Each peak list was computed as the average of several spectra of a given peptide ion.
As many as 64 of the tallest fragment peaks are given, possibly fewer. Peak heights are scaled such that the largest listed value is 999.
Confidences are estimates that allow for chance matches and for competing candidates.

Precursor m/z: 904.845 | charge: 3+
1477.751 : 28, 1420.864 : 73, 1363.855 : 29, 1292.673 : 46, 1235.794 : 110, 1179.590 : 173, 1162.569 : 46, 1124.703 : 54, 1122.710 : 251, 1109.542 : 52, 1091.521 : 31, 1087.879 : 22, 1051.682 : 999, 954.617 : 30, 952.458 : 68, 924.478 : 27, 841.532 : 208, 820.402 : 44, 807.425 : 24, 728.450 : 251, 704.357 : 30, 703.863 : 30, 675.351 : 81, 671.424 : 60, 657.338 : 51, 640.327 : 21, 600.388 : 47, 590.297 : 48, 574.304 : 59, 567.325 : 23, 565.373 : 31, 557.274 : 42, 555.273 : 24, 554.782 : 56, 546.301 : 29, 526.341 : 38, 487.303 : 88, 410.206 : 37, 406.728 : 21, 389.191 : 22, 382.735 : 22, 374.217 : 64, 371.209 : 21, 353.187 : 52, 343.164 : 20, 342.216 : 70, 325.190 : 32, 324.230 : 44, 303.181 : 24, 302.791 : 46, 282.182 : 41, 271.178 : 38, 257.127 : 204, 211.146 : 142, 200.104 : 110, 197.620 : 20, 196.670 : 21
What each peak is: 728.450 (y7), 1122.710 (y11), 841.532 (y8), 257.127 (b3), 1179.590 (b12), 211.146 (int. PI), 200.104 (b2), 1235.794 (y12), 487.303 (y4), 675.351 (b7), 1420.864 (y15), 952.458 (b9), 374.217 (y3), 671.424 (y6), 574.304 (b6), 657.338 (b7-18), 600.388 (y5), 1292.673 (b13), 1162.569 (b12-17), 820.402 (b8-18), 324.230 (int. PIL), 282.182 (int. LAP), 526.341 (y10(2+)), 565.373 (int. PILGAL), 1091.521 (b11-17), 954.617 (y9), 546.301 (a6), 1363.855 (y14), 1477.751 (b16), 924.478 (a9), 303.181 (y2)
Putative peptide: (cam)-AAGLGFTYNVGALGGALAPILGALIAQR (prob. 0.90) or (cam)-AAGLGFTYNVGALGGALAPIIGALIAQR (prob. 0.05)
Modified residues: carbamidomethylation on the N-terminus | Chemical formula: C124H202N34O34 | Calculated mass: 2711.5123 Da | Intensity explained: 58% | Residues the ladder does not order: A1-A2, L4-F6, Y8-N9, V10-A12, G15-A16, Q27-R28

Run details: Origin (species): Escherichia coli. Frag. method: HCD.